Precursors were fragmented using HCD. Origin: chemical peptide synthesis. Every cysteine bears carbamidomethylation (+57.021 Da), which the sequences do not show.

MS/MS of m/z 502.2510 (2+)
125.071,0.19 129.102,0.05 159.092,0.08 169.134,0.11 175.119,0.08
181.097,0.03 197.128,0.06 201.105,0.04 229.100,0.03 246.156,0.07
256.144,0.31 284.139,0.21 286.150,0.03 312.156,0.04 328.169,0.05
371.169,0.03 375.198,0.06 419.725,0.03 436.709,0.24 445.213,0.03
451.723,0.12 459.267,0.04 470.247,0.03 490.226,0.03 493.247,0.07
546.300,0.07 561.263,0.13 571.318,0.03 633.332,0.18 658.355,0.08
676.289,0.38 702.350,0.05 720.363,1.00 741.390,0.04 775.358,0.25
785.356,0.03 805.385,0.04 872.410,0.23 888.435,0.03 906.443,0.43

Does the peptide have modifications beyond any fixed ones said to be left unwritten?
No, nothing to report.

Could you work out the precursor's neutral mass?
Multiplying (m/z − 1.00728) by 2 gives a neutral mass of 1002.487 Da.

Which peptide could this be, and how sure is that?
PWSSSGVQR, 0.99

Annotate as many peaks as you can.
720.363,y7+
906.443,y8+
256.144,a2+
284.139,b2+
633.332,y6+
175.119,y1+
159.092,W immonium
493.247,precursor-H2O++
546.300,y5+
702.350,y7-H2O+
459.267,y4+
371.169,b3+
286.150,y2-NH3+
445.213,y8-NH3++
888.435,y8-H2O+

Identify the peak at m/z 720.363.
It is y7+ at m/z 720.363: the last 7 residues (SSSGVQR), charge 1+.

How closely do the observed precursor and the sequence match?
Against the calculated m/z of 502.2514, the error is -0.8 ppm.